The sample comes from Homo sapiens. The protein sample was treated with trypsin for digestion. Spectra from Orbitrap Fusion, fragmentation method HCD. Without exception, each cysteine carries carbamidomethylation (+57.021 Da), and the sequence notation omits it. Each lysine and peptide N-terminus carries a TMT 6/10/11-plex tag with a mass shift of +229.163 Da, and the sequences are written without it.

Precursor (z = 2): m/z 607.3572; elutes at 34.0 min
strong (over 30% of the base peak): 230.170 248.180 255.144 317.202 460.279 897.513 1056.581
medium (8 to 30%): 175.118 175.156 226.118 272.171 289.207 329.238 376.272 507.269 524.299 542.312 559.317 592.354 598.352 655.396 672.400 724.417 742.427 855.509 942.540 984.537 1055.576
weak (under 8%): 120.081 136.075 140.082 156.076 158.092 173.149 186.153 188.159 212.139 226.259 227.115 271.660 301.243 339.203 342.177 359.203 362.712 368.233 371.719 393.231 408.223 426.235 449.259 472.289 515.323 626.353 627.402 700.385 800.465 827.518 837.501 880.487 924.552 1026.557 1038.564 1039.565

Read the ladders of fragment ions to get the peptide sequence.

Converting the precursor at m/z 607.3572 (2+) to neutral mass gives 1212.700 Da.

y ions, from the C-terminus, starting at water plus a proton (19.018):
y1 175.118: +156.100 = R
y2 272.171: +97.053 = P
y3 359.203: +87.032 = S
y4 472.289: +113.086 = L/I
y5 559.317: +87.028 = S
y6 672.400: +113.083 = L/I
y7 800.465: +128.065 = Q
y8 897.513: +97.048 = P
Final y -> MH+: 316.19 = S with the terminal +229.16

b-ion series, N-terminus onward, starting at 1.007 (a proton):
b1 317.202: +316.195 = S with the terminal +229.16
b3 542.312: +225.110 = a gap, perhaps P + Q
b4 655.396: +113.084 = L/I
b5 742.427: +87.031 = S
b6 855.509: +113.082 = L/I
b7 942.540: +87.031 = S
Gap between the last b ion and the whole peptide (MH+, less water): 253.16 = a gap, perhaps P + R

The match is SPQLSLSPR (calculated mass 1212.703 Da). Telling L from I takes more than these masses.

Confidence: 0.99
Labelled peaks:
* 158.092 = y1-NH3
* 175.118 = y1
* 226.118 = int PQ
* 230.170 = whole tag
* 255.144 = y2-NH3
* 272.171 = y2
* 289.207 = a1
* 317.202 = b1
* 339.203 = int PQL
* 342.177 = y3-NH3
* 359.203 = y3
* 426.235 = int PQLS
* 449.259 = y8 2+
* 472.289 = y4
* 524.299 = b3-H2O
* 542.312 = b3
* 559.317 = y5
* 598.352 = parent-H2O 2+
* 626.353 = int PQLSLS
* 627.402 = a4
* 655.396 = b4
* 672.400 = y6
* 724.417 = b5-H2O
* 742.427 = b5
* 800.465 = y7
* 827.518 = a6
* 837.501 = b6-H2O
* 855.509 = b6
* 880.487 = y8-NH3
* 897.513 = y8
* 942.540 = b7